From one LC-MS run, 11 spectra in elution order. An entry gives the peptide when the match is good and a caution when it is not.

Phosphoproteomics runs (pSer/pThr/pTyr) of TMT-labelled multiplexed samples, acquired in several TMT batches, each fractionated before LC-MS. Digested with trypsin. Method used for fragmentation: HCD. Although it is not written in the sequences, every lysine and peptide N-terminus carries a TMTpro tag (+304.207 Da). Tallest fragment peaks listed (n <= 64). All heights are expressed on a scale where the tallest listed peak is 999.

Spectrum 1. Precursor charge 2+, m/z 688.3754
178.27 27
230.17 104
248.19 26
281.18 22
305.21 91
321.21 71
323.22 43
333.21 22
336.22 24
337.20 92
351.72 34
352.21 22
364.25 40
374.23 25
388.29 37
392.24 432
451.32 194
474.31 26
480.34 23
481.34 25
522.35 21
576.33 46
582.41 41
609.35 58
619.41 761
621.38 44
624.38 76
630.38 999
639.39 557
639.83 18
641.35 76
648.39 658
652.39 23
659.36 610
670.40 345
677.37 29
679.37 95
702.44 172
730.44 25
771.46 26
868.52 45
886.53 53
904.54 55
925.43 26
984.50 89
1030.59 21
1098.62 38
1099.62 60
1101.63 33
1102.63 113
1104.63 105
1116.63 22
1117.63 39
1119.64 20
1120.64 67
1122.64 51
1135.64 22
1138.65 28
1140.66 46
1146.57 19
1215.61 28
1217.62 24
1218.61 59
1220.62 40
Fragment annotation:
- 619.41: y3
- 659.36: b4-H3PO4
- 639.39: prec-H3PO4²⁺
- 392.24: b1
- 451.32: y1
- 702.44: y4-H3PO4
- 679.37: prec-H2O²⁺
- 305.21: intact tag
- 984.50: y6
- 886.53: y6-H3PO4
- 576.33: b3
- 364.25: a1
- 351.72: y4-H3PO4²⁺
- 925.43: b6
- 522.35: y2
Best match: SPST(+79.97)PAK
Confidence in the match: 99%
Other candidates: none found

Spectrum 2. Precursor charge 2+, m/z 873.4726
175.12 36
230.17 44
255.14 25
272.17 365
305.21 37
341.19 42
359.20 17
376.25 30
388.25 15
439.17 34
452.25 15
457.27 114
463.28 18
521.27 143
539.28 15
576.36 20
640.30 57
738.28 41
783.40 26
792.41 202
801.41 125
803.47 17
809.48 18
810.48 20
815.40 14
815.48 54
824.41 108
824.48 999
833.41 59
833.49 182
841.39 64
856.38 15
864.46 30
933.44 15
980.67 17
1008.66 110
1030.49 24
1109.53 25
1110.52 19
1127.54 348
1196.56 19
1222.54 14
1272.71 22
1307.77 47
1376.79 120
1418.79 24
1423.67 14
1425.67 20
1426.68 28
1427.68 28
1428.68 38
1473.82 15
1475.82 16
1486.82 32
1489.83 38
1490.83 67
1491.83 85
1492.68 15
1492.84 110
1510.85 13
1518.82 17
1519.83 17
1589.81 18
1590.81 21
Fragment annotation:
- 824.48: prec-H3PO4²⁺
- 272.17: y2
- 1376.79: b8-H3PO4
- 1008.66: b4
- 640.30: y6-H3PO4
- 1307.77: b7
- 341.19: y3-H3PO4
- 738.28: y6
- 305.21: intact tag
- 175.12: y1
- 439.17: y3
- 864.46: prec-H2O²⁺
- 376.25: b1
- 255.14: y2-NH3
- 1272.71: y9-H3PO4
- 576.36: b3
- 463.28: b2
- 980.67: a4
Best match: ASLKPSDS(+79.97)PR
Confidence in the match: 99%
Other candidates: none found

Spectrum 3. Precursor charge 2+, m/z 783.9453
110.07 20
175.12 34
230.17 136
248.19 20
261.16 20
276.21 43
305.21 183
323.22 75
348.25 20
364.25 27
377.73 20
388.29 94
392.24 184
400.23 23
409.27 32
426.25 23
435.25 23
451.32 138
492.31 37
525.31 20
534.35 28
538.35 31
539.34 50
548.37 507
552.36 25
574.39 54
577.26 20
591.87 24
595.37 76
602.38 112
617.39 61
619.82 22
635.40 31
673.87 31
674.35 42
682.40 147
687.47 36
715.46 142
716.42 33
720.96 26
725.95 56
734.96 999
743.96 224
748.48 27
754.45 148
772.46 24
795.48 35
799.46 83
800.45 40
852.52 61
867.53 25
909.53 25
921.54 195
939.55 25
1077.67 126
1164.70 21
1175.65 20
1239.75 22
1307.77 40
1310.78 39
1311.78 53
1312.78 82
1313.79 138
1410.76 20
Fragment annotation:
- 734.96: prec-H3PO4²⁺
- 548.37: y2
- 921.54: b6-H3PO4
- 392.24: b1
- 305.21: intact tag
- 754.45: y4-H3PO4
- 715.46: b4
- 451.32: y1
- 1077.67: y7-H3PO4
- 602.38: b3
- 617.39: y3-H3PO4
- 852.52: b5
- 574.39: a3
- 539.34: y7-H3PO4²⁺
- 687.47: a4
- 364.25: a1
- 867.53: y5-H3PO4
- 377.73: y4-H3PO4²⁺
- 1175.65: y7
- 110.07: immonium H
Best match: SPIIHS(+79.97)PK
Confidence in the match: 99%
Other candidates: none found

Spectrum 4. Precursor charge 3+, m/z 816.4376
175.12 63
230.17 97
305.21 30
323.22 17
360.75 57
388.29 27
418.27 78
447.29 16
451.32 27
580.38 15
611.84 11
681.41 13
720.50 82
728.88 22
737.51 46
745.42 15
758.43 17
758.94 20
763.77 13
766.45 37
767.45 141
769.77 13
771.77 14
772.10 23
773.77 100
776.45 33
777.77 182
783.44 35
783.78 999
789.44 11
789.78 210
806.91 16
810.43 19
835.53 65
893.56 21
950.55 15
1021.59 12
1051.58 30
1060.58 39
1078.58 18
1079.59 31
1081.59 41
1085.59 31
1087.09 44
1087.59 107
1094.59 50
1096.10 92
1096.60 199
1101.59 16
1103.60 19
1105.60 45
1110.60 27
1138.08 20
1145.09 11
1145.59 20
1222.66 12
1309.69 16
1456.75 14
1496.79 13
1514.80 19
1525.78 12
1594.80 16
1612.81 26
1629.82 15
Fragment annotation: no ion series assigned
Best match: no peptide assigned

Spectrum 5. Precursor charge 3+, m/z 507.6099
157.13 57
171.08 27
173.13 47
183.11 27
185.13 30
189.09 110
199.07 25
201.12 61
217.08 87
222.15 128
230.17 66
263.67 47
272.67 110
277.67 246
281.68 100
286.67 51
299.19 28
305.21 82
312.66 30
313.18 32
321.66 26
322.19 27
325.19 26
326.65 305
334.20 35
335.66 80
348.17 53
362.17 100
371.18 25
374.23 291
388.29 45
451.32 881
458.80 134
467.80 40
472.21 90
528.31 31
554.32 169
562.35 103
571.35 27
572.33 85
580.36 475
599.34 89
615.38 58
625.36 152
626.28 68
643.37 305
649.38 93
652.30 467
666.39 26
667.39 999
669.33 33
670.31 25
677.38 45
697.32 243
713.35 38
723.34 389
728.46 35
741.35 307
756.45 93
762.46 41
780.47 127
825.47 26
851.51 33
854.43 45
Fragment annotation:
- 667.39: y3
- 451.32: y1
- 580.36: y2
- 652.30: b3-H2O
- 723.34: b4-H2O
- 741.35: b4
- 643.37: b4-H3PO4
- 780.47: y4
- 189.09: SE-CO internal
- 562.35: y2-H2O
- 281.68: y2-H2O²⁺
- 756.45: b5-H3PO4
- 649.38: y3-H2O
- 472.21: b1
- 217.08: SE internal
- 572.33: b3-H3PO4
- 305.21: intact tag
- 201.12: LS internal
- 157.13: AL-CO internal
- 173.13: LS-CO internal
- 854.43: b5
- 762.46: y4-H2O
- 713.35: a4
- 334.20: y3²⁺
- 851.51: y5
- 185.13: AL internal
- 183.11: LS-H2O internal
- 325.19: y3-H2O²⁺
- 670.31: b3
- 199.07: SE-H2O internal
Best match: S(+79.97)PTALSEK
Confidence in the match: 99%
Other candidates: none found

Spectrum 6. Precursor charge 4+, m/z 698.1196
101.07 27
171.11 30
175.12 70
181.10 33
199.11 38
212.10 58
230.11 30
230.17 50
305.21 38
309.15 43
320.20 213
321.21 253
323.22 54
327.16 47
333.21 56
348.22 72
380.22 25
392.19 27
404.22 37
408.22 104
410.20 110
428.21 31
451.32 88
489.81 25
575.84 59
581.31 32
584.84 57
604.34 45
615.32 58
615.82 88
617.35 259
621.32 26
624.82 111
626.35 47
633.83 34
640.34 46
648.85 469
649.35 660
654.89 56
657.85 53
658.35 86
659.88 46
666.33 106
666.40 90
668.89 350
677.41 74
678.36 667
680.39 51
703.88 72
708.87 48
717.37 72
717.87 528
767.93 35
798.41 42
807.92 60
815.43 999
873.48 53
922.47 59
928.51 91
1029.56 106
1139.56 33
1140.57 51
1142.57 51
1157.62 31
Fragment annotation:
- 815.43: y7
- 678.36: y12²⁺
- 717.87: b8²⁺
- 668.89: b8-H3PO4²⁺
- 624.82: b6-H2O²⁺
- 1029.56: y9
- 408.22: y7²⁺
- 928.51: y8
- 175.12: y1
- 807.92: b10-H2O²⁺
- 922.47: b12-H2O²⁺
- 212.10: PN internal
- 584.84: b6-H3PO4²⁺
- 708.87: b8-H2O²⁺
- 327.16: PTQ internal
- 604.34: y5
- 309.15: PTQ-H2O internal
- 798.41: y7-NH3
- 199.11: PT internal
- 305.21: intact tag
- 404.22: y3
- 767.93: b10-H3PO4²⁺
- 633.83: b6²⁺
- 181.10: PT-H2O internal
- 428.21: PTQT internal
- 1157.62: y10
- 230.11: TQ internal
- 171.11: PT-CO internal
- 101.07: immonium Q
- 621.32: y11-NH3²⁺
Best match: KSTSSS(+79.97)PAPTQTLPNSITQR
Confidence in the match: 45%
Other candidates: KSTS(+79.97)SSPAPTQTLPNSITQR [15%]; KSTSS(+79.97)SPAPTQTLPNSITQR [15%]; KS(+79.97)TSSSPAPTQTLPNSITQR [10%]

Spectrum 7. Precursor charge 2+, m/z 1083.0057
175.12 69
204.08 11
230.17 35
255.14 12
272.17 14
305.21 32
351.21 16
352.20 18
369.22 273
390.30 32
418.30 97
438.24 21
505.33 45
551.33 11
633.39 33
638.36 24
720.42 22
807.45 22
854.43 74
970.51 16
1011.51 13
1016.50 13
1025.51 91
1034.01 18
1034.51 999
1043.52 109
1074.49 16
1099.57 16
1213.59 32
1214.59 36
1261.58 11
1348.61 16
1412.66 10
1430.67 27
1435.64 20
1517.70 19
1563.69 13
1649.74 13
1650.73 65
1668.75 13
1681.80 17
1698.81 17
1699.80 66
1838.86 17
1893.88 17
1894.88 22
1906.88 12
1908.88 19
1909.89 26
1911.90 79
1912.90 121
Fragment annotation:
- 369.22: y3
- 418.30: b1
- 854.43: y8-H3PO4
- 175.12: y1
- 505.33: b2
- 1214.59: b8 M+1
- 633.39: b3
- 390.30: a1
- 1213.59: b8
- 305.21: intact tag
- 638.36: y6-H3PO4
- 807.45: b5
- 720.42: b4
- 438.24: y4-H3PO4
- 352.20: y3-NH3
- 1034.01: prec-H3PO4²⁺
- 1698.81: b13-H3PO4
- 1074.49: prec-NH3²⁺
- 351.21: y3-H2O
- 970.51: b6
- 272.17: y2
- 1649.74: y15-H3PO4
- 255.14: y2-NH3
- 551.33: y5-H3PO4
Best match: LSQSSYQDSESLS(+79.97)PPR
Confidence in the match: 98%
Other candidates: none found

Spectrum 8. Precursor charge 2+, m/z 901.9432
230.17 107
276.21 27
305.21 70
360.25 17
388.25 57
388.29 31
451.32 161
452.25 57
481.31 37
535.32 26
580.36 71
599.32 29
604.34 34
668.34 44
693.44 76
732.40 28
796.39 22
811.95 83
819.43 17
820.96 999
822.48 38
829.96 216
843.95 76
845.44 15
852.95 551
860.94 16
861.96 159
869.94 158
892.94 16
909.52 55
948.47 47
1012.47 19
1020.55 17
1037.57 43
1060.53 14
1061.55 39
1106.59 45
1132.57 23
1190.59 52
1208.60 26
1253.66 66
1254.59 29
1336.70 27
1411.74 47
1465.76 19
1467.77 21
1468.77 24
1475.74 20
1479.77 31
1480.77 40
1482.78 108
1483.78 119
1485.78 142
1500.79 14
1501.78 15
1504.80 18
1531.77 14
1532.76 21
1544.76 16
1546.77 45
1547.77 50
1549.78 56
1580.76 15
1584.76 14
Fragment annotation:
- 852.95: prec-H3PO4²⁺
- 451.32: y1
- 869.94: prec-CH4SO²⁺
- 693.44: y3
- 580.36: y2
- 305.21: intact tag
- 1253.66: y8-H3PO4
- 452.25: b1
- 909.52: y5
- 1106.59: y7-H3PO4
- 668.34: b3-H3PO4
- 1037.57: y6
- 822.48: y4
- 1254.59: b8-H3PO4
- 599.32: b2
- 535.32: b2-CH4SO
- 796.39: b4-H3PO4
- 1012.47: b6-H3PO4
- 1020.55: y6-NH3
- 892.94: prec-H2O²⁺
Best match: M(+15.99)FS(+79.97)QSELEK
Confidence in the match: 99%
Other candidates: none found

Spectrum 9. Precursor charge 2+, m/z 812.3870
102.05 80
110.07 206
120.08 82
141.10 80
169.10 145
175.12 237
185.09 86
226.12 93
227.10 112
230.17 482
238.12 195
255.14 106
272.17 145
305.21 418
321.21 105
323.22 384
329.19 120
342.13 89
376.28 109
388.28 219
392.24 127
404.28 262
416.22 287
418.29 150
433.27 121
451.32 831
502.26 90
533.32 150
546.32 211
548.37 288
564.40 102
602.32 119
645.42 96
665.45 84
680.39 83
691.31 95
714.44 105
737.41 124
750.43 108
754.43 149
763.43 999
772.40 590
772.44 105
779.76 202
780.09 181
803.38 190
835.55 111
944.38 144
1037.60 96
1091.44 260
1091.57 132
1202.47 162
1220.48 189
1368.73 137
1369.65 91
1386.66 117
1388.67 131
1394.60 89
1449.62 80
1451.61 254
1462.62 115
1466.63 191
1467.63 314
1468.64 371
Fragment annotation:
- 305.21: intact tag
- 416.22: y4
- 404.28: b1
- 1091.44: y9
- 175.12: y1
- 803.38: prec-H2O²⁺
- 1220.48: y10
- 1202.47: y10-H2O
- 533.32: b2
- 272.17: y2
- 944.38: y8
- 737.41: b4
- 329.19: y3
- 376.28: a1
- 255.14: y2-NH3
- 680.39: b3
- 120.08: immonium F
- 102.05: immonium E
Best match: VEFGVY(+79.97)ESGPR
Confidence in the match: 99%
Other candidates: none found

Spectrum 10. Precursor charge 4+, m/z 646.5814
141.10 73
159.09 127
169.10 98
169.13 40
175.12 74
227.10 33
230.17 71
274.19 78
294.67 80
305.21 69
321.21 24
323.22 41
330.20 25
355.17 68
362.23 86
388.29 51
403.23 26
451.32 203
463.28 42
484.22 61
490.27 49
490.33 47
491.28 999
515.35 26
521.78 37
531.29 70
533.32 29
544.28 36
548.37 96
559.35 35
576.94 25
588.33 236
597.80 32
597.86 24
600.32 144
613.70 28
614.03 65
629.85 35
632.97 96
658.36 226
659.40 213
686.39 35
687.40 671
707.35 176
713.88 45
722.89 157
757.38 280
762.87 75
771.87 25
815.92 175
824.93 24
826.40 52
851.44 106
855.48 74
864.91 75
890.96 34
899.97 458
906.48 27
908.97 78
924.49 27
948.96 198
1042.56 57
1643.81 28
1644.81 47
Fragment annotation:
- 491.28: b2
- 687.40: b4
- 899.97: y13-H3PO4²⁺
- 757.38: y6
- 588.33: b3
- 658.36: y9-H3PO4²⁺
- 659.40: a4
- 948.96: y13²⁺
- 707.35: y9²⁺
- 815.92: y11-H3PO4²⁺
- 722.89: y10-H3PO4²⁺
- 159.09: immonium W
- 851.44: y12-H3PO4²⁺
- 169.10: PA internal
- 632.97: y13³⁺
- 362.23: b1
- 274.19: y2
- 762.87: y10-H2O²⁺
- 864.91: y11²⁺
- 175.12: y1
- 855.48: b6
- 141.10: PA-CO internal
- 531.29: y4
- 305.21: intact tag
- 355.17: PAW internal
- 484.22: PAWE internal
- 826.40: y7-H3PO4
- 490.33: GK internal
- 463.28: a2
- 629.85: y8-H3PO4²⁺
- 227.10: EP internal
- 403.23: y3
- 771.87: y10²⁺
- 576.94: y11³⁺
Best match: GEPVPAWEGKS(+79.97)PEQEVR
Confidence in the match: 99%
Other candidates: none found

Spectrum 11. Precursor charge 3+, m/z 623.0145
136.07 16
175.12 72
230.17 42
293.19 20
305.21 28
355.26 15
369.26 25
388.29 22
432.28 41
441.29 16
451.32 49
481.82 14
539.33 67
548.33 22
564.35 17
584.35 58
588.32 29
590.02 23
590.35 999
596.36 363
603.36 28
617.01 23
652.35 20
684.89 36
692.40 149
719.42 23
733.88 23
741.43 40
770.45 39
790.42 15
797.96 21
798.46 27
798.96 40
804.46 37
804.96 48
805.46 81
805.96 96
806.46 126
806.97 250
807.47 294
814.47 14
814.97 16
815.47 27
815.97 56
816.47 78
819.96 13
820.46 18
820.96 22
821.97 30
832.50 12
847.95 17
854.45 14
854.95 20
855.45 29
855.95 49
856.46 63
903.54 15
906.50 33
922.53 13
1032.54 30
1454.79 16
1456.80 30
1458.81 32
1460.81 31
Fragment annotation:
- 590.35: prec-H3PO4³⁺
- 692.40: y5
- 175.12: y1
- 539.33: b5-H3PO4²⁺
- 432.28: b3-H3PO4²⁺
- 741.43: b8-H3PO4²⁺
- 684.89: b7-H3PO4²⁺
- 906.50: y7
- 1032.54: y9-H3PO4
- 588.32: b5²⁺
- 603.36: b6-H3PO4²⁺
- 305.21: intact tag
- 369.26: b1²⁺
- 617.01: prec-H2O³⁺
- 733.88: b7²⁺
- 652.35: b6²⁺
- 564.35: y4
- 136.07: immonium Y
- 790.42: b8²⁺
- 481.82: b4-H3PO4²⁺
Best match: KGS(+79.97)VDQYLLR
Confidence in the match: 98%
Other candidates: none found